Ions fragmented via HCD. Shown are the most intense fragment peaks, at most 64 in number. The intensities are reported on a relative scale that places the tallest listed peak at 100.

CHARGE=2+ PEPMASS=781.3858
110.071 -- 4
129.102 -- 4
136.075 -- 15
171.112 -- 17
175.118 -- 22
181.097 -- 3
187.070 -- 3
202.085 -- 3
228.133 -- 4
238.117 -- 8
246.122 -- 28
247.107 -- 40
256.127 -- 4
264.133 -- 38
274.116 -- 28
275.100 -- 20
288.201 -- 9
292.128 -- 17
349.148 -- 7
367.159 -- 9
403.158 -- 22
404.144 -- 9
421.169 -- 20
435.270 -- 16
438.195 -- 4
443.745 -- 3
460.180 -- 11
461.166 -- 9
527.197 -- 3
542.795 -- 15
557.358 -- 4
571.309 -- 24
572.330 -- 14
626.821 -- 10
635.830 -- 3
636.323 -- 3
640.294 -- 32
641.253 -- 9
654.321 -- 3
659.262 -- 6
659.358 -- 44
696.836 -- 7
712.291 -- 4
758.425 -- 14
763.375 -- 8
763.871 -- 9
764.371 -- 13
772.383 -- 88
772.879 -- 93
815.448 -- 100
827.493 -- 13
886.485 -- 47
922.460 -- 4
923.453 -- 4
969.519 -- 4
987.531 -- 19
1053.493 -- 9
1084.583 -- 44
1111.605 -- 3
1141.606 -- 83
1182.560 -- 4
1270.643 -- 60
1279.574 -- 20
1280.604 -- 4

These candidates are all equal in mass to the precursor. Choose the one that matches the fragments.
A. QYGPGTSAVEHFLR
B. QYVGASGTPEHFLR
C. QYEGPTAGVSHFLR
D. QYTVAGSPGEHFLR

QYEGPTAGVSHFLR, labeled C.

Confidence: firm
Peak annotations:
| m/z | ion |
|---|---|
| 110.071 | imm(H) |
| 136.075 | imm(Y) |
| 175.118 | y1 |
| 187.070 | internal-EG |
| 228.133 | internal-AGV |
| 238.117 | internal-GPT-H2O |
| 256.127 | internal-GPT |
| 264.133 | a2 |
| 274.116 | b2-H2O |
| 275.100 | b2-NH3 |
| 288.201 | y2 |
| 292.128 | b2 |
| 403.158 | b3-H2O |
| 404.144 | b3-NH3 |
| 421.169 | b3 |
| 435.270 | y3 |
| 443.745 | y8(2+) |
| 460.180 | b4-H2O |
| 461.166 | b4-NH3 |
| 542.795 | y10(2+) |
| 571.309 | y11(2+) |
| 572.330 | y4 |
| 626.821 | y12-H2O(2+) |
| 635.830 | y12(2+) |
| 659.262 | b6-NH3 |
| 659.358 | y5 |
| 758.425 | y6 |
| 772.383 | parent-H2O(2+) |
| 772.879 | parent-NH3(2+) |
| 815.448 | y7 |
| 886.485 | y8 |
| 969.519 | y9-H2O |
| 987.531 | y9 |
| 1084.583 | y10 |
| 1141.606 | y11 |
| 1270.643 | y12 |